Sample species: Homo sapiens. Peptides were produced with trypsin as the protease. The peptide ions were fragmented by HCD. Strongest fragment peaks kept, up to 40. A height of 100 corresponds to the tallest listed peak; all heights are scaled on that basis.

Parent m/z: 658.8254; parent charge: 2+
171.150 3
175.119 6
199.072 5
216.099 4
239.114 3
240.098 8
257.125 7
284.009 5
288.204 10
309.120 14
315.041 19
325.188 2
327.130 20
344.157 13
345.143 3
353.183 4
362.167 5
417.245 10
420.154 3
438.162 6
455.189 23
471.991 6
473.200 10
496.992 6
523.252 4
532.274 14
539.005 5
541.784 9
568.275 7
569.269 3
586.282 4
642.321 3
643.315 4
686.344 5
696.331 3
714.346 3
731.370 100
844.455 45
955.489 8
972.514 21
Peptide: Q(deam)SQQIAQDELR
Assignment confidence: 90%
Runners-up: QSQ(deam)QIAQDELR, probability 5%
Positional isomers that this scan does not fully resolve.
Modifications: deamidation on Q1 | Chemical formula: C53H89N17O22 | Monoisotopic mass: 1315.6368 Da | Matched intensity: 75% | Protein match: Vacuolar protein sorting-associated protein 11 homolog (VPS11, Q9H270)
Explained peaks, taking the likeliest candidate:
175.119 y1
199.072 b2-H2O
216.099 internal SQ
257.125 internal QQ
288.204 y2
327.130 b3-H2O
344.157 internal SQQ
345.143 b3
417.245 y3
455.189 b4-H2O
473.200 b4
532.274 y4
541.784 y9-H2O 2+
568.275 b5-H2O
586.282 b5
642.321 y5-H2O
714.346 y6-NH3
731.370 y6
844.455 y7
955.489 y8-NH3
972.514 y8